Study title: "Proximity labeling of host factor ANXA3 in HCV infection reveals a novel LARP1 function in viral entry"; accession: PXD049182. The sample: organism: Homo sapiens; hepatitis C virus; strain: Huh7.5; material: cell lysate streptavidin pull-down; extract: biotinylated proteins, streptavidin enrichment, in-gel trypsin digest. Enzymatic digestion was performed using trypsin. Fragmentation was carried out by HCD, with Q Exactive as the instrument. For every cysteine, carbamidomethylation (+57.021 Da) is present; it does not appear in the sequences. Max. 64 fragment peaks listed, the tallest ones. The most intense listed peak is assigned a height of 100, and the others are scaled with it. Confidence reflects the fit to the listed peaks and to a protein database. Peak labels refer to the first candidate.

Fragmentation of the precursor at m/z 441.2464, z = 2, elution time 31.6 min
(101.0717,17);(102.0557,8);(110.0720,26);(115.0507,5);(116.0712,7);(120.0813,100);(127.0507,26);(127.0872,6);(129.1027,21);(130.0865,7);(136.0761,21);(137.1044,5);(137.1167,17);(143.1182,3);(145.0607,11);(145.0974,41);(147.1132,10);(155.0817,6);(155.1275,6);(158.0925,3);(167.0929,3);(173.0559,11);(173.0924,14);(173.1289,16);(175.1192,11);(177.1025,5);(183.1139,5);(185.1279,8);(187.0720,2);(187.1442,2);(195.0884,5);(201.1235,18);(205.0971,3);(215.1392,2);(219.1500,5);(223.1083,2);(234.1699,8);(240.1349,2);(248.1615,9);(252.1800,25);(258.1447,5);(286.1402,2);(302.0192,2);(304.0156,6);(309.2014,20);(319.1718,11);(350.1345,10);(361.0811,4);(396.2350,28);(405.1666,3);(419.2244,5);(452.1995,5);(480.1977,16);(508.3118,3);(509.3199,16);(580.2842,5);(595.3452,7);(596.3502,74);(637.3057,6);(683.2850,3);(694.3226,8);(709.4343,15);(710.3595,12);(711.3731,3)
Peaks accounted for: 137.1167 [y1-H2O+], 145.0607 [a2+], 155.1275 [y1+], 173.0559 [b2+], 234.1699 [y2-H2O+], 252.1800 [y2+], 258.1447 [a3+], 286.1402 [b3+], 309.2014 [y3+], 396.2350 [y4+], 509.3199 [y5+], 596.3502 [y6+], 709.4343 [y7+]
Leading candidate: GDISISGPK(+8)
Assignment confidence: 0.99
Mods: a heavy SILAC label on K9 | Chemical formula: C31[13C]6H64N8[15N]2O14 | Calculated monoisotopic mass: 880.4745 Da | Error: +4.2 ppm | Backbone bonds with an ion: 7 of 8 | Protein: Neuroblast differentiation-associated protein AHNAK (AHNAK, Q09666) | Residues: 655-663 | Neutral mass: 880.478 Da